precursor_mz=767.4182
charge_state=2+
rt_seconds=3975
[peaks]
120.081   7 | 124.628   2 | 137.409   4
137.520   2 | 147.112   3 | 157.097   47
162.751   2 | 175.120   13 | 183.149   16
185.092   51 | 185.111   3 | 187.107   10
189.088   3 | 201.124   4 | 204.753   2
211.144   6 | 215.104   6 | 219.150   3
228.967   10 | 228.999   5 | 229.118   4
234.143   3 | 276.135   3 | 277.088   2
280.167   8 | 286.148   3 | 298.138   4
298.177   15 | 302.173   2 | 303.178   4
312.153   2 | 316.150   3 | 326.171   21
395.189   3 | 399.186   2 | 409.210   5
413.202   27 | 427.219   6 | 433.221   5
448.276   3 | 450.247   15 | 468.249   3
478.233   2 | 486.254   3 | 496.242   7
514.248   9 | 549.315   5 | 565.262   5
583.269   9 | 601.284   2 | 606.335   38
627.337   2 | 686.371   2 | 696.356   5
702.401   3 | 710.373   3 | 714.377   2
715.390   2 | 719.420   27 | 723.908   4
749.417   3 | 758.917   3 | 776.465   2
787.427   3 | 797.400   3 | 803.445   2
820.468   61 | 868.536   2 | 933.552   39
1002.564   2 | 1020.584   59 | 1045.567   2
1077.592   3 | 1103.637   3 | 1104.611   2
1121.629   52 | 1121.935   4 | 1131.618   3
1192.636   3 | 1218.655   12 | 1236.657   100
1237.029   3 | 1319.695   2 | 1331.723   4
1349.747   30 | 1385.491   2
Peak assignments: no ion series assigned
Shortlist: no peptide assigned
Measured neutral mass: 1532.822 Da

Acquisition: Sample conditions: organism: Metallosphaera javensis and Candidatus Micrarchaeota ARM-1; material: whole cells; treatment: co-culture with symbiont ARM-1. The sample was digested using trypsin. MS/MS on Orbitrap Exploris 480, fragmentation by HCD.